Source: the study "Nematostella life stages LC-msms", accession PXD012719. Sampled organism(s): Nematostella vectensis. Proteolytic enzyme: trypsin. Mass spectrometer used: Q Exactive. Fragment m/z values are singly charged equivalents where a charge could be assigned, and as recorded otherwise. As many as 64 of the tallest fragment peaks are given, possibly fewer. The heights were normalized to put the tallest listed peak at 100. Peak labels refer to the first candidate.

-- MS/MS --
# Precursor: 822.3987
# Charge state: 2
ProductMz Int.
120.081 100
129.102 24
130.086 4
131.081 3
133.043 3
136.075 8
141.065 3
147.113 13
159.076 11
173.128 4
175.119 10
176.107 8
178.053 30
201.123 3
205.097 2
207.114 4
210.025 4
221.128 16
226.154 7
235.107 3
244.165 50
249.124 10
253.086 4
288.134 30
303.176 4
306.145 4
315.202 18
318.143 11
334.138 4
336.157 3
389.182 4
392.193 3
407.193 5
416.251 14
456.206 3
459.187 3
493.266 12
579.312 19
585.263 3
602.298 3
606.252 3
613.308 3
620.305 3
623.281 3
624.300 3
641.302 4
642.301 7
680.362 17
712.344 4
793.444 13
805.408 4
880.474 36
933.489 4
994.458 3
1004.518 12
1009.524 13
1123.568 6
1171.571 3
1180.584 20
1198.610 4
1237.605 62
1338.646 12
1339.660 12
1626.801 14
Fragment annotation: y1 (147.113), y2 (244.165), y3 (315.202), y4 (416.251), y5 (579.312), y6 (680.362), y7 (793.444), y8 (880.474), y9 (1009.524), y10 (1123.568), y11 (1180.584), y12 (1237.605), y13 (1338.646), b2 (159.076), b3 (306.145), b4 (407.193), y1-H2O (129.102), y1-NH3 (130.086), y2-H2O (226.154), b2-H2O (141.065), b3-H2O (288.134), b4-H2O (389.182), a2 (131.081), SL-CO internal (173.128), SL internal (201.123), SF-CO internal (207.114), FT-CO internal (221.128), SF internal (235.107), FT internal (249.124), SFT-H2O internal (318.143), SFT internal (336.157), immonium F (120.081), immonium Y (136.075), y13 isotope (1339.660)
Peptide: ASFTGGNESLTYTAPK
ID confidence: 99%
Other contenders: none
PTMs: none | Chemical formula: C72H110N18O26 | Theoretical neutral mass: 1642.7839 Da | Mass error: -0.6 ppm | Bond coverage: 14 of 15 | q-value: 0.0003 | Protein: peptidylprolyl isomerase (NEMVEDRAFT_v1g245848, A7SKD6) | Protein positions: 33-48 | Order taken from the database: A1-S2